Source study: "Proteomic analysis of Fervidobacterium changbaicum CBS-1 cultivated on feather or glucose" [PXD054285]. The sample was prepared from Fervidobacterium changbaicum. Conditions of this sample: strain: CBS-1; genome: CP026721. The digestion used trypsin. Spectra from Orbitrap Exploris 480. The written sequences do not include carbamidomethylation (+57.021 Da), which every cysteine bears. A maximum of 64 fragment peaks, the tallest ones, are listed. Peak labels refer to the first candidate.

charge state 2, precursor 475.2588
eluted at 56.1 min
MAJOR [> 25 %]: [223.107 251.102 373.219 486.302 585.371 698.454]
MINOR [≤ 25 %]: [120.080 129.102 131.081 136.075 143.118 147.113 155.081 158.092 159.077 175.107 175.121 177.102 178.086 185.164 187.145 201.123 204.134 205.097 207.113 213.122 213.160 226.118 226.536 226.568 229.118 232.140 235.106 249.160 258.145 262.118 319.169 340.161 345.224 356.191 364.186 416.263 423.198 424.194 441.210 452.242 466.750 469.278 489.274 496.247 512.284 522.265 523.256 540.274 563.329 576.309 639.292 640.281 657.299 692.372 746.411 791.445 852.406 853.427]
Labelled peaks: 175.121: y1 +R | 232.140: y2 +G | 345.224: y3 +L | 416.263: y4 +A | 563.329: y5 +F | 692.372: y6 +E | 791.445: y7 +V | 159.077: b2 +SA | 258.145: b3 +V | 158.092: y1-NH3 | 131.081: a2 | 466.750: prec-NH3++ | 120.080: imm F
Sequences that fit:
- SAVEFALGR (confidence 0.90)
Formula: C42H68N12O13 | Monoisotopic mass: 948.5029 Da | Mass error: +0.2 ppm | Share of listed intensity explained: 13% | Bond coverage: 7 of 8 | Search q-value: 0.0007 | Organism: Fervidobacterium changbaicum | Observed mass: 948.503 Da